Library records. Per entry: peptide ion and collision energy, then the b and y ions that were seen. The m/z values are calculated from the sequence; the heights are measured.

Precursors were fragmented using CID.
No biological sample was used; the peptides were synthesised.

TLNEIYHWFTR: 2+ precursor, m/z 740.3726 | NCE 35
215.139 = 1 b_2,
276.167 = 4 y_2,
329.182 = 3 b_3,
373.690 = 1 y_5^2,
423.235 = 17 y_3,
455.222 = 1 y_6^2,
458.225 = 13 b_4,
511.764 = 3 y_7^2,
571.309 = 7 b_5,
576.285 = 6 y_8^2,
602.793 = 1 b_9^2,
609.314 = 40 y_4,
633.307 = 68 y_9^2,
653.317 = 1 b_10^2,
689.849 = 8 y_10^2,
734.372 = 1 b_6,
746.373 = 26 y_5,
871.431 = 18 b_7,
909.437 = 100 y_6,
1022.521 = 32 y_7,
1057.510 = 14 b_8,
1151.563 = 14 y_8,
1204.579 = 7 b_9,
1265.606 = 19 y_9,
1305.626 = 5 b_10

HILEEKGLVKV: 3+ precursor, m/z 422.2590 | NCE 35
118.086 = 1 y_1,
173.128 = 1 y_3^2,
229.670 = 1 y_4^2,
246.181 = 6 y_2,
247.142 = 1 b_4^2,
251.150 = 15 b_2,
258.181 = 2 y_5^2,
322.229 = 4 y_6^2,
345.250 = 100 y_3,
364.234 = 12 b_3,
375.711 = 2 b_6^2,
386.750 = 49 y_7^2,
404.222 = 5 b_7^2,
451.271 = 1 y_8^2,
458.334 = 1 y_4,
460.764 = 2 b_8^2,
493.277 = 44 b_4,
507.813 = 21 y_9^2,
510.298 = 17 b_9^2,
515.355 = 34 y_5,
564.355 = 9 y_10^2,
574.345 = 93 b_10^2,
622.320 = 15 b_5,
643.450 = 2 y_6,
750.414 = 2 b_6,
772.493 = 1 y_7,
901.535 = 1 y_8,
920.520 = 1 b_8,
1019.588 = 3 b_9

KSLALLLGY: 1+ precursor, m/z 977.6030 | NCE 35
329.218 = 2 b_3,
352.187 = 1 y_3,
400.255 = 3 b_4,
465.271 = 1 y_4,
513.340 = 18 b_5,
578.355 = 1 y_5,
626.424 = 42 b_6,
649.392 = 2 y_6,
739.508 = 100 b_7,
762.476 = 1 y_7,
796.529 = 42 b_8,
849.508 = 1 y_8

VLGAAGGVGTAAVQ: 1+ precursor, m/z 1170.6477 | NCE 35
341.218 = 1 b_4,
388.219 = 1 y_4,
412.255 = 1 b_5,
469.277 = 1 b_6,
489.267 = 1 y_5,
526.298 = 3 b_7,
546.288 = 3 y_6,
625.367 = 13 b_8,
645.357 = 2 y_7,
682.388 = 1 b_9,
702.378 = 5 y_8,
759.400 = 10 y_9,
783.436 = 8 b_10,
830.437 = 6 y_10,
854.473 = 21 b_11,
901.474 = 1 y_11,
925.510 = 47 b_12,
958.495 = 17 y_12,
1024.579 = 100 b_13,
1071.579 = 1 y_13

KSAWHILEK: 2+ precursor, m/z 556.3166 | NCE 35
216.134 = 5 b_2,
237.129 = 1 b_4^2,
276.155 = 11 y_2,
287.171 = 4 b_3,
305.658 = 1 b_5^2,
320.195 = 1 y_5^2,
362.200 = 3 b_6^2,
389.239 = 23 y_3,
413.235 = 8 y_6^2,
418.742 = 9 b_7^2,
448.753 = 5 y_7^2,
473.251 = 8 b_4,
483.264 = 37 b_8^2,
492.269 = 57 y_8^2,
502.324 = 21 y_4,
610.310 = 13 b_5,
639.382 = 30 y_5,
723.394 = 26 b_6,
825.462 = 28 y_6,
836.478 = 35 b_7,
896.499 = 36 y_7,
965.520 = 57 b_8,
983.531 = 100 y_8

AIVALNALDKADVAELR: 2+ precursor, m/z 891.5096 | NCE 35
284.197 = 9 b_3,
288.203 = 9 y_2,
355.234 = 16 b_4,
417.246 = 7 y_3,
451.259 = 2 y_8^2,
468.318 = 10 b_5,
488.283 = 17 y_4,
505.306 = 3 b_10^2,
565.314 = 8 y_10^2,
582.361 = 10 b_6,
587.351 = 62 y_5,
598.338 = 11 b_12^2,
600.833 = 5 y_11^2,
653.398 = 26 b_7,
657.854 = 15 y_12^2,
683.390 = 5 b_14^2,
702.378 = 26 y_6,
714.396 = 28 y_13^2,
749.915 = 35 y_14^2,
766.482 = 14 b_8,
773.415 = 48 y_7,
799.449 = 45 y_15^2,
804.454 = 5 b_16^2,
881.509 = 31 b_9,
901.510 = 100 y_8,
1009.604 = 5 b_10,
1016.537 = 59 y_9,
1080.641 = 12 b_11,
1129.621 = 52 y_10,
1195.668 = 51 b_12,
1200.658 = 38 y_11,
1294.737 = 13 b_13,
1314.701 = 48 y_12,
1365.774 = 4 b_14,
1427.785 = 11 y_13,
1494.816 = 8 b_15,
1498.822 = 11 y_14,
1597.891 = 3 y_15,
1607.900 = 8 b_16

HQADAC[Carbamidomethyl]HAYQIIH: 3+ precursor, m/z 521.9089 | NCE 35
156.077 = 16 y_1,
169.085 = 1 b_3^2,
191.626 = 1 y_3^2,
226.598 = 1 b_4^2,
262.117 = 1 b_5^2,
266.125 = 10 b_2,
269.161 = 7 y_2,
337.162 = 2 b_3,
337.187 = 2 y_5^2,
342.132 = 1 b_6^2,
372.706 = 1 y_6^2,
382.245 = 3 y_3,
410.661 = 32 b_7^2,
441.235 = 14 y_7^2,
446.180 = 19 b_8^2,
452.189 = 19 b_4,
510.303 = 35 y_4,
527.712 = 2 b_9^2,
556.769 = 20 y_9^2,
591.741 = 35 b_10^2,
614.282 = 5 y_10^2,
648.283 = 100 b_11^2,
649.801 = 43 y_11^2,
673.367 = 25 y_5,
683.257 = 16 b_6,
704.825 = 76 b_12^2,
713.830 = 27 y_12^2,
744.404 = 21 y_6,
820.315 = 1 b_7,
881.463 = 4 y_7,
891.353 = 1 b_8,
1041.493 = 1 y_8,
1054.416 = 1 b_9,
1112.531 = 1 y_9,
1182.474 = 1 b_10,
1227.557 = 1 y_10,
1295.559 = 1 b_11

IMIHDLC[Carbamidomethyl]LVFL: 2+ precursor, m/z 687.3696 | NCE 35
245.132 = 1 b_2,
279.170 = 54 y_2,
305.655 = 1 b_5^2,
358.216 = 1 b_3,
362.197 = 1 b_6^2,
378.239 = 4 y_3,
442.212 = 1 b_7^2,
495.275 = 1 b_4,
498.754 = 8 b_8^2,
508.765 = 1 y_8^2,
548.288 = 37 b_9^2,
565.307 = 21 y_9^2,
610.302 = 1 b_5,
621.822 = 61 b_10^2,
630.828 = 1 y_10^2,
651.353 = 4 y_5,
723.386 = 4 b_6,
764.438 = 1 y_6,
879.464 = 1 y_7,
883.416 = 7 b_7,
996.501 = 16 b_8,
1016.523 = 1 y_8,
1095.569 = 100 b_9,
1129.607 = 6 y_9,
1242.637 = 2 b_10,
1260.648 = 1 y_10